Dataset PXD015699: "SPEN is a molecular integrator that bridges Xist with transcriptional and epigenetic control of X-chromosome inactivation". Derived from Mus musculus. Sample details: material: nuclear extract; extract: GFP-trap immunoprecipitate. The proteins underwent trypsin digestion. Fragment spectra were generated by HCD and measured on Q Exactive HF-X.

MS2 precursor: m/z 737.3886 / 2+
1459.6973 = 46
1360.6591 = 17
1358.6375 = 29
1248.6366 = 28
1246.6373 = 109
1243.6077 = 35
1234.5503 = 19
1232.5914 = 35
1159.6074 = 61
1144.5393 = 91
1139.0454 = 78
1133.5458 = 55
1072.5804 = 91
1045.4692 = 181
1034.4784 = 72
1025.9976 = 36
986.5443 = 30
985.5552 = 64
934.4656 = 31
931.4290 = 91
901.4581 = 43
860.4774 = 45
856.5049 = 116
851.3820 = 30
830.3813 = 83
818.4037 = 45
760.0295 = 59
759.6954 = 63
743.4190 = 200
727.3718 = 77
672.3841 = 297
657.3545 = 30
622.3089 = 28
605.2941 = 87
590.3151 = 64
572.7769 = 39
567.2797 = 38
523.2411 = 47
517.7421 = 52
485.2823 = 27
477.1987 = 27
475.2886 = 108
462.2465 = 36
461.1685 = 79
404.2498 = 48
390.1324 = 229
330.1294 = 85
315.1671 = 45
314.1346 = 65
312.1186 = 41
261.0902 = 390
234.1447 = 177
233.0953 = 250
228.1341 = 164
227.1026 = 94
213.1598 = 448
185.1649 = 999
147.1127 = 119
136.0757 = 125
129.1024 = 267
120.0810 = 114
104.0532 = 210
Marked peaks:
  462.2465 y3 +TWR
  672.3841 y5 +PI
  743.4190 y6 +A
  856.5049 y7 +L
  985.5552 y8 +E
  1072.5804 y9 +S
  1159.6074 y10 +S
  1246.6373 y11 +S
  228.1341 b2 +LN
  315.1671 b3 +S
Top hit: LNSSSELAPITWR (99%)
PTMs: none; Formula: C65H104N18O21; Explained intensity: 17%; From protein: Glycine dehydrogenase (decarboxylating), mitochondrial (Gldc, Q91W43); Protein positions: 567-579; Residues the ladder does not order: L1-N2, P9-I10, T11-R13